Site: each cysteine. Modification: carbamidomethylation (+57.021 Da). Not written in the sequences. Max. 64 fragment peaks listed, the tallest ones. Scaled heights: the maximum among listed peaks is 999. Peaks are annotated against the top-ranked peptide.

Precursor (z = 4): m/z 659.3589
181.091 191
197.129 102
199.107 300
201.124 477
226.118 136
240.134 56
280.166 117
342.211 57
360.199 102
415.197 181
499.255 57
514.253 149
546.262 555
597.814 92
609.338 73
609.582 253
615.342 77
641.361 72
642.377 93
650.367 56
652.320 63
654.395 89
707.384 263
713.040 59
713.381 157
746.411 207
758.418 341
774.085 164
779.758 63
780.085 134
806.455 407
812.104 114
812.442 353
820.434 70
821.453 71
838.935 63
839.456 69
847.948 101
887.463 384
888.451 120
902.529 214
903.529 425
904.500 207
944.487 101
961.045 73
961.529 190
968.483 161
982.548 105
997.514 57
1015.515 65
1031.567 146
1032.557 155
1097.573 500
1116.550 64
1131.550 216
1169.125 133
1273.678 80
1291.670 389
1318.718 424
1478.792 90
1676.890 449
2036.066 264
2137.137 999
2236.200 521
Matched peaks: 360.199: y3 +QGR, 546.262: y5 +GE, 758.418: y7 +VL, 887.463: y8 +E, 1015.515: y9 +Q, 1116.550: y10 +T, 847.948: y15^2, 904.500: y16^2 +I, 961.045: y17^2 +I, 2036.066: y18 +D, 2137.137: y19 +T, 713.040: y19^3, 2236.200: y20 +V, 1169.125: y21^2 +T, 779.758: y21^3, 812.104: y22^3 +P, 201.124: b2 +VT, 997.514: y9-H2O, 499.255: y9-H2O^2, 1676.890: y15-H2O, 838.935: y15-H2O^2, 280.166: b3-H2O, 199.107: int(TP), 514.253: int(PTVTD)
Possible identities:
1. VTPTVTDIIIRATHTQEVLGEQGR	almost certain, 99%
Modified residues: none
Elemental formula: C113H192N34O38
Calculated mass: 2633.4137 Da
Mass error: -2.7 ppm
Bond coverage: 14 of 23
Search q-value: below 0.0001
Order taken from the database: V1-T2, I10-H14, V18-L19, G20-E21, Q22-R24

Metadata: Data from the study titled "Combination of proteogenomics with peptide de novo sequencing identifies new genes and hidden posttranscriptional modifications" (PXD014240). Sample species: Sordaria macrospora. Enzymatic digestion was performed using trypsin.